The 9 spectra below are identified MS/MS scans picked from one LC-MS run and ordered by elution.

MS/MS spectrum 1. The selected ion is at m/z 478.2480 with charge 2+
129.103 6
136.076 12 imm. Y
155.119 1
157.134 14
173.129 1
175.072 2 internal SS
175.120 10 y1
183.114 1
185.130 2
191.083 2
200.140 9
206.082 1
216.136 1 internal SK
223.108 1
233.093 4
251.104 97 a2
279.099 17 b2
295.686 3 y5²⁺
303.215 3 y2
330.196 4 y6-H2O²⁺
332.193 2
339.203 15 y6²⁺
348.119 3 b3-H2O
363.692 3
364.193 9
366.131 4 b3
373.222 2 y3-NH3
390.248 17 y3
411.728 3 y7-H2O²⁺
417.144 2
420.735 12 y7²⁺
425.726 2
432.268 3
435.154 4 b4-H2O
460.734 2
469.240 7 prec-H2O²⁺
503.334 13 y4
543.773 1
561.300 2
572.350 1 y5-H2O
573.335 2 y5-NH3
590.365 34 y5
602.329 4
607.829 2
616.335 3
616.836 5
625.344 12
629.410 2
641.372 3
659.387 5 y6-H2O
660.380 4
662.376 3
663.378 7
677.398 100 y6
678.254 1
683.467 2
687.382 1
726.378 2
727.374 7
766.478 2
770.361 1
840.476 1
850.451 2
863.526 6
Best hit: DYSSISKR (99%)
Molecular formula: C40H66N12O15 | Measured neutral mass: 954.481 Da | Residues whose order the peaks leave open: none

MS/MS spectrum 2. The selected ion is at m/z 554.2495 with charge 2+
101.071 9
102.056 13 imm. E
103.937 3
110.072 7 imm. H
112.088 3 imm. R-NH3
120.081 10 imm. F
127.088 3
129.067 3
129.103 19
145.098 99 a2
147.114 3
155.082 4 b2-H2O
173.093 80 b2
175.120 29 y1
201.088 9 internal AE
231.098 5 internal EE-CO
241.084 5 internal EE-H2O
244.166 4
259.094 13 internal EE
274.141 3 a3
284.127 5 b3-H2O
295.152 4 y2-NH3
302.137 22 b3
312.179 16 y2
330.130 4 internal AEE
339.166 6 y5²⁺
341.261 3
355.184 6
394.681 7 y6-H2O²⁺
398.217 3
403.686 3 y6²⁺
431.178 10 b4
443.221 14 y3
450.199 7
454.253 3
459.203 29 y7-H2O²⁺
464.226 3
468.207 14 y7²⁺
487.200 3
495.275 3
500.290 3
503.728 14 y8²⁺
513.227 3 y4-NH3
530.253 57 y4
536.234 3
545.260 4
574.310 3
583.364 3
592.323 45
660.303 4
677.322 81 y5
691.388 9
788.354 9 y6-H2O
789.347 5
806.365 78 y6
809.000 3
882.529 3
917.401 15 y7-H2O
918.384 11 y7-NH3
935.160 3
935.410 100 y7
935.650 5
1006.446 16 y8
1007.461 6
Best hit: TAEEFSMHR (99%)
Molecular formula: C46H70N14O16S | Measured neutral mass: 1106.484 Da | Residues whose order the peaks leave open: none

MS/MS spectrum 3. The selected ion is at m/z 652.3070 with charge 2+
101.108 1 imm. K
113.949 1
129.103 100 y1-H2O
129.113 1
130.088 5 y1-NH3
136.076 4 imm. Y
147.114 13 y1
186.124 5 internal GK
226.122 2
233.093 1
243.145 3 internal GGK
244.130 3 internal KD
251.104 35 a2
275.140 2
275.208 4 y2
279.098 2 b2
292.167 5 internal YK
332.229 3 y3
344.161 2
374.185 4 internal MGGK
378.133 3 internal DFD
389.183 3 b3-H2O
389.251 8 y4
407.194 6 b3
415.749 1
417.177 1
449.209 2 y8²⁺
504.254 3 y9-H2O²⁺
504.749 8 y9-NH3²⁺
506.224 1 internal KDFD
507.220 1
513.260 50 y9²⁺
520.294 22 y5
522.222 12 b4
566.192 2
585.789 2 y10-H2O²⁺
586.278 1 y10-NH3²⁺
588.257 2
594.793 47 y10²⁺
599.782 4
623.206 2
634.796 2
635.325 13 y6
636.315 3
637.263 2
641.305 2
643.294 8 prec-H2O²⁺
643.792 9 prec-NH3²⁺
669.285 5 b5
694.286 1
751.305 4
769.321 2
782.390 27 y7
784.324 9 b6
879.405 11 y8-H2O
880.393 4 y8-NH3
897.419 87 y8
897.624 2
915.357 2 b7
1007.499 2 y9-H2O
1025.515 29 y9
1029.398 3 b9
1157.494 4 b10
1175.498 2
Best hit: DYKDFDMGGKK (99%)
Molecular formula: C57H86N14O19S | Measured neutral mass: 1302.599 Da | Residues whose order the peaks leave open: none

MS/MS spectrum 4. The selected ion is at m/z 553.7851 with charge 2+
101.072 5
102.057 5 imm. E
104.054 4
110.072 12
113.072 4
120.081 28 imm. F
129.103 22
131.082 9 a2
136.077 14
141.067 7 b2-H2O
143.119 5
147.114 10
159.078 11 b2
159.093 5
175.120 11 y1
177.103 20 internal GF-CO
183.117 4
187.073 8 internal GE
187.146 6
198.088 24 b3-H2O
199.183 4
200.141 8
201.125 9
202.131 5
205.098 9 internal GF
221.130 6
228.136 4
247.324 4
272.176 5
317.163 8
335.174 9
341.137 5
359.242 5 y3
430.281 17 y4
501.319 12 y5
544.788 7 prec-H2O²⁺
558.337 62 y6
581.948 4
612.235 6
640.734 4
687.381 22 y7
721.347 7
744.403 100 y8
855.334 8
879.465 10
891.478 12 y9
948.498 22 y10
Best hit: GTGFGEGAAALR (99%)
Molecular formula: C47H75N15O16 | Measured neutral mass: 1105.556 Da | Residues whose order the peaks leave open: G1-T2, A10-L11

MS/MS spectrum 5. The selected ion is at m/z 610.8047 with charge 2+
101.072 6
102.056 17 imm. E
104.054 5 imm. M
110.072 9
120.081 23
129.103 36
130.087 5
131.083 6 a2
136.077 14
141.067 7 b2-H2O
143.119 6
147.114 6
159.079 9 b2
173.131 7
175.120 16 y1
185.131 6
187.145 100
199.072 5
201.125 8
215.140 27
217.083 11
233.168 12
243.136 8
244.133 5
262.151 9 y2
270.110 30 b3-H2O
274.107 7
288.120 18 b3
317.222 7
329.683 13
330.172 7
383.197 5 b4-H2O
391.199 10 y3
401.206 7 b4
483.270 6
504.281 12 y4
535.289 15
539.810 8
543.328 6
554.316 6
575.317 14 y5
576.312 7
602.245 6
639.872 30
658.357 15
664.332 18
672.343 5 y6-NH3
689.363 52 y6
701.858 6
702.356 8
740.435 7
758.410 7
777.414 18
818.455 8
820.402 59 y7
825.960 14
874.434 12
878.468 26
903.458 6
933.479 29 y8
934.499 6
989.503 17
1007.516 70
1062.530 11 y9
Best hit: ASELMNALESR (99%)
Molecular formula: C49H85N15O19S | Measured neutral mass: 1219.595 Da | Residues whose order the peaks leave open: A1-S2
Looks chimeric with: TIETIESMGLK, charge 2, m/z 611.33; its peaks: y1 = 147.11, b2 = 215.14, y3 = 317.22, y6 = 664.33, y8 = 878.47, y9 = 1007.52

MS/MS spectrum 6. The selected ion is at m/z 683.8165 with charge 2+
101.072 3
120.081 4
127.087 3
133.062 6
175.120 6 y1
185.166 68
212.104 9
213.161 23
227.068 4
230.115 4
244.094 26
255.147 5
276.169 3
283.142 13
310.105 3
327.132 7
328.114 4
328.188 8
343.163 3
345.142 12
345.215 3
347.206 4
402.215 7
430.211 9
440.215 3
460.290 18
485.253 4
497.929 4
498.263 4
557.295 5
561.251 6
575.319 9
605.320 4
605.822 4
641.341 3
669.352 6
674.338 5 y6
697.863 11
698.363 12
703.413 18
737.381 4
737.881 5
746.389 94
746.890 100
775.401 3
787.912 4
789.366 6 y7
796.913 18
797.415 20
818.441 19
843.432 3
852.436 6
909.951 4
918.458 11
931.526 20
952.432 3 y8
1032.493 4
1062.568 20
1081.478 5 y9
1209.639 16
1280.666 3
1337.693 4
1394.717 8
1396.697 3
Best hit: VWEYDANGWAR (90%)
Molecular formula: C63H83N17O18 | Measured neutral mass: 1365.618 Da | Residues whose order the peaks leave open: V1-W2, A6-A10
Looks chimeric with: LVDQTPGGAFMLDKDLATR, charge 3, m/z 683.36; its peaks: b2 = 213.16, y2 = 276.17, b3 = 328.19, y3 = 347.21, y4 = 460.29, b5 = 557.30, y5 = 575.32, y6 = 703.41, y7 = 818.44, y8 = 931.53, y9 = 1062.57, y10 = 1209.64, y11 = 1280.67, y12 = 1337.69, y13 = 1394.72

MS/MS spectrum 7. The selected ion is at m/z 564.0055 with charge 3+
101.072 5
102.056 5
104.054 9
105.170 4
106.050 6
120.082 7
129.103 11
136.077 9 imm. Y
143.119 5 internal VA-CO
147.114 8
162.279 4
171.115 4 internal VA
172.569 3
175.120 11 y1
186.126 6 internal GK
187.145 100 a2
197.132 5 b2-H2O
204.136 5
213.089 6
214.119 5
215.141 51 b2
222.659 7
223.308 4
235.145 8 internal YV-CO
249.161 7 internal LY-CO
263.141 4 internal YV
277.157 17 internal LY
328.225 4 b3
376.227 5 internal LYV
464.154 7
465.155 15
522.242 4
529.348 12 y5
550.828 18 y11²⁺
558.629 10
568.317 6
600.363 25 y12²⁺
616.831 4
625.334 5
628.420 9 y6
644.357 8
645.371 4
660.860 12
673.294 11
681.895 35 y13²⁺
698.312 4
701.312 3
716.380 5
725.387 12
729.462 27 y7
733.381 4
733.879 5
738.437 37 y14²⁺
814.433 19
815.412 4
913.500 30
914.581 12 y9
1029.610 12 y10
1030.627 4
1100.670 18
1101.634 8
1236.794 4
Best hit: TLLYVADGKTVAALVR (99%)
Molecular formula: C77H132N20O22 | Measured neutral mass: 1688.995 Da | Residues whose order the peaks leave open: T1-L2, G8-K9, A12-V15

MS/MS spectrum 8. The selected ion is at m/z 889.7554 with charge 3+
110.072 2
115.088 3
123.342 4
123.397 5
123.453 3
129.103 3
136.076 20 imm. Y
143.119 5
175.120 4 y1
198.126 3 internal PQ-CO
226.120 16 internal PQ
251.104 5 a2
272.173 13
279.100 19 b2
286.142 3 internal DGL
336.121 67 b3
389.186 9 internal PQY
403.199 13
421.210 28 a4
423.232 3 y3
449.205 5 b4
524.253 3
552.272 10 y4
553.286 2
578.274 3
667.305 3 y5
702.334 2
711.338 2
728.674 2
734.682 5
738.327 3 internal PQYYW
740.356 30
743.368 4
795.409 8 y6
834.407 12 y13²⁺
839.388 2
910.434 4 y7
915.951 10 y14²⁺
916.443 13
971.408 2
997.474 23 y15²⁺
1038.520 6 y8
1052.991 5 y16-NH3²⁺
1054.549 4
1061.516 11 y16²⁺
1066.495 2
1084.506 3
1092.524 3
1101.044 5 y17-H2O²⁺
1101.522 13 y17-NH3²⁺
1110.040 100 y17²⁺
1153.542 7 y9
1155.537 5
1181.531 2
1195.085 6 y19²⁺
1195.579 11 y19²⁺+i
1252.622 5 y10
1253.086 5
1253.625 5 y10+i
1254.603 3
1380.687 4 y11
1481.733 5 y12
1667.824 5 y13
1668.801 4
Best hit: YDGLPQYYWTQVDKDKDEFTR (99%)
Molecular formula: C122H171N29O39 | Measured neutral mass: 2666.244 Da | Residues whose order the peaks leave open: Y1-D2, F19-T20

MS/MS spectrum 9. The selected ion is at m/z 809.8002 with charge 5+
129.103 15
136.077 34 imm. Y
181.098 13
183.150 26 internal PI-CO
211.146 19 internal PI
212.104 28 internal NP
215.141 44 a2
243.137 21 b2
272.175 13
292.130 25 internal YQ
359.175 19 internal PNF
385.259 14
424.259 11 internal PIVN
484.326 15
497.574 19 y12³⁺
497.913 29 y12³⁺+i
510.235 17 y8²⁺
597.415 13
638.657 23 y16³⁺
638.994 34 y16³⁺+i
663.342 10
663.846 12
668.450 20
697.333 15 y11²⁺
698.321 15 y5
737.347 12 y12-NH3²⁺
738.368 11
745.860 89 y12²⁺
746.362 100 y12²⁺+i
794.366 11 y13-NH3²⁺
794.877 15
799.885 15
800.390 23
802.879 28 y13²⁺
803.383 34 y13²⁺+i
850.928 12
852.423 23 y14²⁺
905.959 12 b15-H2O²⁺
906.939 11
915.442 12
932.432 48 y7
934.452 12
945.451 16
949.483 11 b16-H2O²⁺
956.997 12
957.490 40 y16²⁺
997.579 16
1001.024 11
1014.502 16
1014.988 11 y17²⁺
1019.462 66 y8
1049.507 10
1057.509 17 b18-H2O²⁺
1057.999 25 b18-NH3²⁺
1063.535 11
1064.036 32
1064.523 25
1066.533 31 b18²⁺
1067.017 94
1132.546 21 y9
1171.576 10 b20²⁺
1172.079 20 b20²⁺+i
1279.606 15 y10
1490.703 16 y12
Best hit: EIYQPWHTFKDNVGISTDPIVNPNFISPHNFMMR (90%)
Molecular formula: C185H270N48O51S2 | Measured neutral mass: 4043.965 Da | Residues whose order the peaks leave open: E1-I2, Y3-T17, P19-I20, P28-H29, N30-R34
Looks chimeric with: EMGRDPSDGPMLFLKPPSAVIGSGQAIVLPR, charge 4, m/z 809.69; its peaks: y2 = 272.18, y3 = 385.26, y4 = 484.33, y5 = 597.42, y6 = 668.45, y10 = 997.58

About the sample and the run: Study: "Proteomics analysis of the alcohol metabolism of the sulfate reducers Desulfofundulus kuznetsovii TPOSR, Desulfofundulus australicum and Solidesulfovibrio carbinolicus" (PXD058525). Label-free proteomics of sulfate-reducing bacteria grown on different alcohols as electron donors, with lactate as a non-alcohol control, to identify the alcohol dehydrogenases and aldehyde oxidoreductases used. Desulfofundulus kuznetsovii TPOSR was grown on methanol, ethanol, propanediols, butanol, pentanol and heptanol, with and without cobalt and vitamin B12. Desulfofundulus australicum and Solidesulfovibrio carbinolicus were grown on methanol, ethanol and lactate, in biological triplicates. Sample details: material: cells; genotype: wild type; treatment: electron donor: ethanol; dose: 20 mM; medium: sulfate basal medium with cobalt and vitamin B12; time: mid-exponential phase. Proteolysis: trypsin. Acquisition: HCD on Orbitrap Exploris 480.